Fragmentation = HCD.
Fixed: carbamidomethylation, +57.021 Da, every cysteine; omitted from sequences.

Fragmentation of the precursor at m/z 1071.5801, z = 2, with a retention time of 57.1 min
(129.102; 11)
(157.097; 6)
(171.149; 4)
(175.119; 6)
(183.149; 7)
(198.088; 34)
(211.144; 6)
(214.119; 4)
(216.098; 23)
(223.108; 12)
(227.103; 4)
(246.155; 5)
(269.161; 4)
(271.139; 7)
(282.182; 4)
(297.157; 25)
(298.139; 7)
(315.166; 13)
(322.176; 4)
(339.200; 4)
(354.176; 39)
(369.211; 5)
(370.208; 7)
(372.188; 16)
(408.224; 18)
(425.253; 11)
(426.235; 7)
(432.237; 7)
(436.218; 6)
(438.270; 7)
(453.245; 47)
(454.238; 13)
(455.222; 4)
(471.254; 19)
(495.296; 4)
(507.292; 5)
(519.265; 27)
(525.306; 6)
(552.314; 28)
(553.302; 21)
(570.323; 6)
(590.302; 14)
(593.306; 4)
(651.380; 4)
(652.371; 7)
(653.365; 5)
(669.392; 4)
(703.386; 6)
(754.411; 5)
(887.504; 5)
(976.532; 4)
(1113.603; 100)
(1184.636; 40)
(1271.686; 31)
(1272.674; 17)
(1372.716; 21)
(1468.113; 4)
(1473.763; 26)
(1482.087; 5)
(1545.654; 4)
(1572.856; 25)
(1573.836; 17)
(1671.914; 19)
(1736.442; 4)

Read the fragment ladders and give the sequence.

Precursor m/z 1071.5801 at 2+ works out to 2141.146 Da neutral mass.

With water plus a proton (19.018) as the starting point, the y ladder from the C-terminus reads:
y1 175.119: +156.101 = R
y2 246.155: +71.036 = A
y3 432.237: +186.082 = W
y4 519.265: +87.028 = S
y5 590.302: +71.037 = A
y6 703.386: +113.084 = L/I
y8 887.504: +184.118 = perhaps A + L/I (order unknown)
y10 1113.603: +226.099 = perhaps E + P (order unknown)
y11 1184.636: +71.033 = A
y12 1271.686: +87.050 = S
y13 1372.716: +101.030 = T
y14 1473.763: +101.047 = T
y16 1671.914: +198.151 = maybe V + V
From the last y ion to the intact peptide (MH+): 470.24 = an unread stretch

Reading from the N-terminal end, the b series starts at a proton (1.007):
b 157.097: +156.090 = perhaps R, or G + V (order unknown)
b 271.139: +114.042 = N
b 372.188: +101.049 = T
b 471.254: +99.066 = V
b 570.323: +99.069 = V
b 669.392: +99.069 = V

From these steps alone: [156.090 Da]NTVVVTTSA[226.099 Da][184.118 Da]LASWAR. Leu and Ile weigh the same, so both are written L.

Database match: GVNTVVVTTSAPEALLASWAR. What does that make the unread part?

156.090: GV, 156.090 by calculation
226.099: PE, 226.095 by calculation
184.118: AL, 184.121 by calculation
Whole peptide: calculated 2141.148 Da, measured 2141.146.

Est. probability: 99%
Peaks accounted for: 175.119 (y1) | 246.155 (y2) | 432.237 (y3) | 519.265 (y4) | 590.302 (y5) | 703.386 (y6) | 887.504 (y8) | 1113.603 (y10) | 1184.636 (y11) | 1271.686 (y12) | 1372.716 (y13) | 1473.763 (y14) | 1671.914 (y16) | 157.097 (b2) | 271.139 (b3) | 372.188 (b4) | 471.254 (b5) | 570.323 (b6) | 669.392 (b7) | 354.176 (b4-H2O) | 453.245 (b5-H2O) | 552.314 (b6-H2O) | 553.302 (b6-NH3) | 651.380 (b7-H2O) | 652.371 (b7-NH3) | 129.102 (a2) | 198.088 (NT-H2O internal) | 214.119 (VN internal) | 216.098 (NT internal) | 227.103 (PE internal) | 297.157 (VNT-H2O internal) | 298.139 (APE internal) | 315.166 (VNT internal)